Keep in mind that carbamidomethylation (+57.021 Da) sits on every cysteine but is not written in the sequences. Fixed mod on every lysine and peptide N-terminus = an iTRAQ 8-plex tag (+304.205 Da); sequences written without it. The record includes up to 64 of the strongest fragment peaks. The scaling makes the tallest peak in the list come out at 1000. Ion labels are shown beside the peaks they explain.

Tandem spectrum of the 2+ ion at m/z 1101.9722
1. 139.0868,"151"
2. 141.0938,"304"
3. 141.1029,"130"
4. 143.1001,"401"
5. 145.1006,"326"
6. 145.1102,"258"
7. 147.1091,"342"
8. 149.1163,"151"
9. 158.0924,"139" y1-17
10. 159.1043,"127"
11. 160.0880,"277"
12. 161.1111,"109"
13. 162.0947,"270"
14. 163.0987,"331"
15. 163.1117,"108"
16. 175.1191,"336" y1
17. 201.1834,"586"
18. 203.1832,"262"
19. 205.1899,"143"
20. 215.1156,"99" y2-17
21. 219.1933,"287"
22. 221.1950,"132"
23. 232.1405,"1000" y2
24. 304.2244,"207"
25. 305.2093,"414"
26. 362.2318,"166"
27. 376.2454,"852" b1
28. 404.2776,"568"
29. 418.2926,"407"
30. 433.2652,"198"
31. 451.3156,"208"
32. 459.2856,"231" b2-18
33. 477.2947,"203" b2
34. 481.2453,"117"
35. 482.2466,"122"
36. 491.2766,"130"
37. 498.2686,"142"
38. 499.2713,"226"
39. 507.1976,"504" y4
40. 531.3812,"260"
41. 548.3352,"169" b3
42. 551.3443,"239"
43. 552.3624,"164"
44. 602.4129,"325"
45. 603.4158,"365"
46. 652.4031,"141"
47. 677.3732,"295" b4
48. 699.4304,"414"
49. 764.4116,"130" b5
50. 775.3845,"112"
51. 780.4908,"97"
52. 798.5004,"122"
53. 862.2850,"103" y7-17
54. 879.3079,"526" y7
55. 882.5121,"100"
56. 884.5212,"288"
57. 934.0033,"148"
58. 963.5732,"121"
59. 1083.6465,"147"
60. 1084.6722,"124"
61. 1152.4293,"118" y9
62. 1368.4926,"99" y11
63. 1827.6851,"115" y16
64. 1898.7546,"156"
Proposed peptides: {"ATAESASECLPCDCN[Deamidated]GR": "confident"}
Modified residues: deamidation on N15; Calculated mass: 2201.9294 Da; Mass error: +0.2 ppm; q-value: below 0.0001; Organism: Homo sapiens; Residues the ladder does not order: S7-E8, C9-L10, P11-D13, C14-N15

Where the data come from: The sample derives from Homo sapiens. Experimental condition: material: uterosacral ligament connective tissue. Proteolysis was carried out with trypsin. The instrument used was Q Exactive.